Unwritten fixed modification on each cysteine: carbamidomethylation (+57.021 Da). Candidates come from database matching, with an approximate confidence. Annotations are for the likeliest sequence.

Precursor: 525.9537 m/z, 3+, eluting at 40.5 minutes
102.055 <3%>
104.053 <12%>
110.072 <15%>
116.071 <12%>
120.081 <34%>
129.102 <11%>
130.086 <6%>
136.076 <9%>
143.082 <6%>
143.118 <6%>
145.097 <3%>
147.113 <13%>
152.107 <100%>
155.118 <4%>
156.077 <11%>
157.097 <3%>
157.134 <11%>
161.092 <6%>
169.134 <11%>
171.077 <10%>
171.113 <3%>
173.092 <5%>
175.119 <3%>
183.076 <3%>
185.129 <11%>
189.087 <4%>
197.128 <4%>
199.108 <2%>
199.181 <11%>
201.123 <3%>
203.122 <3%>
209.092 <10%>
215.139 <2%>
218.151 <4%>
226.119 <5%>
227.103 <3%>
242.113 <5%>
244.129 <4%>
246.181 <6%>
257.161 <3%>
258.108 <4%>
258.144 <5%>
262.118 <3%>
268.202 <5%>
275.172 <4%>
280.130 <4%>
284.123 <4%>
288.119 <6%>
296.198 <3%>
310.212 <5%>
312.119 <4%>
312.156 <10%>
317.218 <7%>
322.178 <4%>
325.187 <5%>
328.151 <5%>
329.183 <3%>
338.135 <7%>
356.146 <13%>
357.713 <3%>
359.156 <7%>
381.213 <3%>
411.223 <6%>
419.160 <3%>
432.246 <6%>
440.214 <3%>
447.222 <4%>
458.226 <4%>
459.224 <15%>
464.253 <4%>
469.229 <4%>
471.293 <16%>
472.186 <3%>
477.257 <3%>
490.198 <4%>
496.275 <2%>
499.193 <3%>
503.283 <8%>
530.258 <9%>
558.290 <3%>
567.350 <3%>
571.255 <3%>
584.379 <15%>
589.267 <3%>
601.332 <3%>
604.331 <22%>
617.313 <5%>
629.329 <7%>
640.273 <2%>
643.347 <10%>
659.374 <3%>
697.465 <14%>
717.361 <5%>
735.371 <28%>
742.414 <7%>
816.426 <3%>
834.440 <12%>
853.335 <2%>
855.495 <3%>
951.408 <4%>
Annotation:
147.113 y(1)
246.181 y(2)
317.218 y(3)
432.246 y(4)
503.283 y(5)
604.331 y(6)
735.371 y(7)
834.440 y(8)
185.129 b(2)
447.222 b(4)
643.347 b(5)
322.178 b(5)^2
742.414 b(6)
129.102 y(1)-H2O
130.086 y(1)-NH3
717.361 y(7)-H2O
816.426 y(8)-H2O
157.134 a(2)
258.108 int ADA
288.119 int TAD
359.156 int TADA
411.223 int DK[+68.0262]V
419.160 int MTAD
459.224 int FDK[+68.0262]
530.258 int AFDK[+68.0262]
558.290 int FDK[+68.0262]V
104.053 M immonium
120.081 F immonium
Putative peptide: IAFDK[+68.0262]VVMTADAVK
Confidence in the match: 0.90
Modified residues: crotonylation on K5
Molecular formula: C72H118N16O21S
Precursor mass error: +0.9 ppm
Explained intensity: 37%
Backbone bonds with an ion: 11 of 13
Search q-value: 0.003
Peptide ends: one end was not made by the enzyme

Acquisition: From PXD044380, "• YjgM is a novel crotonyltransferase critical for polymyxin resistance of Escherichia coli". Sample organism: Escherichia coli. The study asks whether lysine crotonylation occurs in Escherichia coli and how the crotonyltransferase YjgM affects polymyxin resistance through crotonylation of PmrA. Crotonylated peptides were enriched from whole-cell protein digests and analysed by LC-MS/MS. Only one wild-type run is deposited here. Recorded for this sample: material: whole-cell protein; genotype: wild type; extract: crotonyl-lysine peptide enrichment. Digestion enzyme: trypsin. Instrument: Q Exactive, HCD.